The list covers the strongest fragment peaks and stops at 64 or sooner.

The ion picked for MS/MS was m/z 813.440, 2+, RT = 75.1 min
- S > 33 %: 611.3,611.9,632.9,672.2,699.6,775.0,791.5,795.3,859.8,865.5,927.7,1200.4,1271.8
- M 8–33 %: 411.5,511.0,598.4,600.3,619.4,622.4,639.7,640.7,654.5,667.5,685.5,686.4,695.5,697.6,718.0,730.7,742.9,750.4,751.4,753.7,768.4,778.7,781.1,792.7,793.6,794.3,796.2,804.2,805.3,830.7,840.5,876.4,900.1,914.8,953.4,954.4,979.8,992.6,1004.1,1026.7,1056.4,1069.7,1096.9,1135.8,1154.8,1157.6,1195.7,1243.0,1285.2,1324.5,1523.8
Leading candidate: LTQEQVSDSQVLIR[+10.0083]
Estimated probability: 40%
Could also be: anything else (confidence 60%)
Measured neutral mass: 1624.865 Da
Marked peaks:
y3: 411.5
b5: 600.3
b6: 699.6
y7: 840.5
y8: 927.7
y9: 1026.7
y10: 1154.8

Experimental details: The sample under study is from Mus musculus. Sample conditions: strain: MIN6; material: cell lysate; treatment: RNA pull-down; bait: Pax6os1 (heavy) mixed with Slc16a1 3' UTR control (light). Proteolysis: trypsin. Instrument: Orbitrap Fusion; fragmentation: CID. MS2 resolution: low (0.5 m/z tolerance).